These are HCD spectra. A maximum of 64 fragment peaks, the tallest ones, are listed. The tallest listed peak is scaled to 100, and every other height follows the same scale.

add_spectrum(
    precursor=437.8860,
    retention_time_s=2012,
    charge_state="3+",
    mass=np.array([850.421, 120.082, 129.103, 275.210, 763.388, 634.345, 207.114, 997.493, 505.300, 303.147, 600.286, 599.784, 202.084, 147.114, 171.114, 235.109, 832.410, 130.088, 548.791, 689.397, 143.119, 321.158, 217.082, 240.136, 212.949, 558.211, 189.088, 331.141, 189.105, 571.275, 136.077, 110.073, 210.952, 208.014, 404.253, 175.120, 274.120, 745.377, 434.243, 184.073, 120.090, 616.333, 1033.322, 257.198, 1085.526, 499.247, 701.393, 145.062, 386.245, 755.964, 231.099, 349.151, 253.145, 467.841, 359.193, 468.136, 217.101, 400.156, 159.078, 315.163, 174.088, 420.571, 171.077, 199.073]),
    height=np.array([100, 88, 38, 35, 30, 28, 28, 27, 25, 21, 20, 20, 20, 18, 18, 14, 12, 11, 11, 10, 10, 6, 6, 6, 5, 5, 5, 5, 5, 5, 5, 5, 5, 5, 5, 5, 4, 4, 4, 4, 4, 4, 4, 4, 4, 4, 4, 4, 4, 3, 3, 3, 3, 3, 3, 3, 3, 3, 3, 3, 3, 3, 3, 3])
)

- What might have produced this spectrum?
  IGGSFSEETEKK 99%

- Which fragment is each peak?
  F immonium 120.082 | y1-H2O 129.103 | y1-NH3 130.088 | a2 143.119 | int(GS) 145.062 | y1 147.114 | b2 171.114 | int(GGS-H2O) 184.073 | int(SE-CO) 189.088 | int(SE-H2O) 199.073 | int(GGS) 202.084 | int(SF-CO) 207.114 | int(SE) 217.082 | int(ET) 231.099 | int(SF) 235.109 | y2-H2O 257.198 | y2 275.210 | int(GGSF) 349.151 | int(TEK) 359.193 | y3-H2O 386.245 | y3 404.253 | y8++ 499.247 | y4 505.300 | y10++ 571.275 | y11++ 599.784 | y11++ isotope 600.286 | y5-H2O 616.333 | y5 634.345 | y6-H2O 745.377 | y6 763.388 | y7-H2O 832.410 | y7 850.421 | y8 997.493

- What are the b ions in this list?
  b2.